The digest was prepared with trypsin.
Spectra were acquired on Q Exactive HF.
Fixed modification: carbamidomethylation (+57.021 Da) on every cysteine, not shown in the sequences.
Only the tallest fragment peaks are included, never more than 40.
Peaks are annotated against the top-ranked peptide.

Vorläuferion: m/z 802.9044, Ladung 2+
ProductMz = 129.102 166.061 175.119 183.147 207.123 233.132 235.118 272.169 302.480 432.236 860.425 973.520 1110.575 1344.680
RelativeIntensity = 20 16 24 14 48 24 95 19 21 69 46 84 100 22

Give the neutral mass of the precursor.
With 1.00728 as the proton mass, (m/z − 1.00728) × 2 = 1603.794 Da.

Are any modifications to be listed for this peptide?
Yes, it has oxidation on M1.

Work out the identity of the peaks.
y1 = 175.119; int. PH-CO = 207.123; a2 = 233.132; int. PH = 235.118; y3 = 432.236; y7 = 860.425; y9 = 1110.575; y11 = 1344.680

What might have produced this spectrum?
M[Oxidation]LPHHIEALDAWR [99%]

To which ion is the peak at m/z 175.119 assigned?
m/z 175.119 is due to y1, that is, the last residue (R), charge 1+.

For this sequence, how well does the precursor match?
By calculation the m/z is 802.9037, which means an error of +0.8 ppm.

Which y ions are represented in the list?
y1, y3, y7, y9 and y11.

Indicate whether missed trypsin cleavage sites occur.
There are none.